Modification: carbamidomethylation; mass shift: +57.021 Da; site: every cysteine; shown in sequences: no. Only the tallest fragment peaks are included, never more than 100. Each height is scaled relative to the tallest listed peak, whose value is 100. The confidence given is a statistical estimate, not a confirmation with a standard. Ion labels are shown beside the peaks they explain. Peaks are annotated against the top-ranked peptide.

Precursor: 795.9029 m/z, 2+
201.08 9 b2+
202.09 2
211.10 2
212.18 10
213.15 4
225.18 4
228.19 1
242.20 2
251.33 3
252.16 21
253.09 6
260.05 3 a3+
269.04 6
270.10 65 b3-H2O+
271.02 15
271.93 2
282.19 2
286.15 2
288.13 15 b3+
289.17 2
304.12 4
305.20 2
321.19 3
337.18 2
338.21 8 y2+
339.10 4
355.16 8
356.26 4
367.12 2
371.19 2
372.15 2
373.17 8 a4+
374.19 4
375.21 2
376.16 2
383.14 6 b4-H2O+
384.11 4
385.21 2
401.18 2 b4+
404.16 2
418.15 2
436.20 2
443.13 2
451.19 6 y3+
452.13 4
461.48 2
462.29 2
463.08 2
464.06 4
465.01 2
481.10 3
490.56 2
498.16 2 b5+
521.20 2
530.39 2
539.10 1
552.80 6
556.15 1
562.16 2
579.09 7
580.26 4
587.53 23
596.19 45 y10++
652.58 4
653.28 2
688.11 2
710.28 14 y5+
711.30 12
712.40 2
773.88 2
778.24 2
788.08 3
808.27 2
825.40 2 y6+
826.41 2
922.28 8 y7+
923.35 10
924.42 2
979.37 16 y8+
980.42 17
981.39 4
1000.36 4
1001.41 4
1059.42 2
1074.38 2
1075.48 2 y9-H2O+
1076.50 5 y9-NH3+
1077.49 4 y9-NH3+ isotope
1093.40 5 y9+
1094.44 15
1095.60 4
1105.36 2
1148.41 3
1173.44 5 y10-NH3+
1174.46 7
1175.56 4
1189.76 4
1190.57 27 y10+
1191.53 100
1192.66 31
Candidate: ISSLPNGPDMQLYR
Certainty: firm, 99%
Alternatives: nothing close
Calculated mass: 1589.7872 Da | Explained intensity: 36% | Cleavages seen: 10 of 13 | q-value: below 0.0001 | Source protein: Alkaline phosphatase D (phoD, P42251) | Location: 306-319 | Protein's organism: Bacillus subtilis | Precursor neutral mass: 1589.791 Da

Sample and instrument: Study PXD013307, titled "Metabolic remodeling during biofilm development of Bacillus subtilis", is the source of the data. The sample was obtained from Bacillus subtilis subsp. subtilis NCIB 3610 = ATCC 6051 = DSM 10. Experimental condition: strain: NCIB 3610; material: pellicle biofilm cells; time: 28 h. The protein sample was treated with trypsin for digestion. The fragments were produced by HCD. MS2 resolution: low (0.5 m/z tolerance).